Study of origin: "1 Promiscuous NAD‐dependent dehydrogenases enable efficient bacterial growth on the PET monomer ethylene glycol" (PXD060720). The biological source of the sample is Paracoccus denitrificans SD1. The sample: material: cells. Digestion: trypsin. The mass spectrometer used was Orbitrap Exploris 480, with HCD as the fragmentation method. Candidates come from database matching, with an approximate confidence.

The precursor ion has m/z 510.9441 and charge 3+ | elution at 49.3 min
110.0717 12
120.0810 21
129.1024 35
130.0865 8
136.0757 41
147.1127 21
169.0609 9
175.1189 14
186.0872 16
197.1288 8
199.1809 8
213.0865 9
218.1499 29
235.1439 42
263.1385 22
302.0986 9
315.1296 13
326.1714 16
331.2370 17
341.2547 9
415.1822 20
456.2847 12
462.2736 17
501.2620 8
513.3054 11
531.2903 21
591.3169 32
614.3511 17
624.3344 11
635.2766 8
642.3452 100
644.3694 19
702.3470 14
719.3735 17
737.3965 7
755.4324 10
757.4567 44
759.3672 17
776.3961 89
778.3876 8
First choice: KVLDGEIGQEMLAK
Estimated confidence: 0.99
Modified residues: none; Chemical formula: C66H115N17O22S; Calculated mass: 1529.8123 Da; Precursor error: -1.2 ppm; Explained intensity: 62%; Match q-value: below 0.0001; Precursor neutral mass: 1529.810 Da; Order not fixed by the main ion series: K1-L3
Peak labels: 129.1024 is y1-18; 130.0865 is y1-17; 147.1127 is y1; 186.0872 is int. GQ; 218.1499 is y2; 302.0986 is int. DGE; 315.1296 is int. GQE; 331.2370 is y3; 341.2547 is b3; 415.1822 is int. LDGE; 456.2847 is b4; 462.2736 is y4; 513.3054 is b5; 591.3169 is y5; 614.3511 is a6; 624.3344 is b6-18; 642.3452 is b6; 702.3470 is y6-17; 719.3735 is y6; 755.4324 is b7; 759.3672 is y7-17; 776.3961 is y7